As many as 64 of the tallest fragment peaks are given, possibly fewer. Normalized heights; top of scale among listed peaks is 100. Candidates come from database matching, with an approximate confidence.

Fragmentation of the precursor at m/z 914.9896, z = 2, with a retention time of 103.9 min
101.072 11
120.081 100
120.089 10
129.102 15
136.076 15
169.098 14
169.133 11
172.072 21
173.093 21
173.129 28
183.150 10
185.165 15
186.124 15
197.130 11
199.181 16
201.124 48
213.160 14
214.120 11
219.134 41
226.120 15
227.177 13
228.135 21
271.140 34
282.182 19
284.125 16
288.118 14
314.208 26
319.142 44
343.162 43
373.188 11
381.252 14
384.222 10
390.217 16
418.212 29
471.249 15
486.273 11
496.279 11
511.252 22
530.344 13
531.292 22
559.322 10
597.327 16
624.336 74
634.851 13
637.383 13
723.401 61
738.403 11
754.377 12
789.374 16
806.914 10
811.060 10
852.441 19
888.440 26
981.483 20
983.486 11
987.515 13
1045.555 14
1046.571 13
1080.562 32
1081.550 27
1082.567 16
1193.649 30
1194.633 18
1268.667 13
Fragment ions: 219.134: y(2) | 228.135: b(3) | 343.162: b(4) | 511.252: b(6) | 624.336: b(7) | 723.401: b(8) | 852.441: b(9) | 981.483: b(10) | 1080.562: b(11) | 1193.649: b(12) | 201.124: y(2)-H2O | 471.249: y(5)-H2O | 101.072: a(2) | 271.140: int GNV | 282.182: int PAL | 284.125: int DPA | 319.142: int FGN | 381.252: int PALV | 384.222: int GNVL | 418.212: int FGNV | 120.081: imm(F)
First choice: AGVDPALVEEVIFGNVLS
Confidence: secure, 99%
Alternatives: nothing close
Molecular formula: C83H133N19O27
Calculated monoisotopic mass: 1827.9618 Da
Mass error: +1.5 ppm
Intensity explained: 52%
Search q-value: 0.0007
Order not shown by the fragments: A1-V3, P5-A6, F13-V16, L17-S18

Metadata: Organism of origin: Marchantia polymorpha. Digestion of the proteins employed trypsin. MS instrument: Q Exactive | fragmentation: HCD.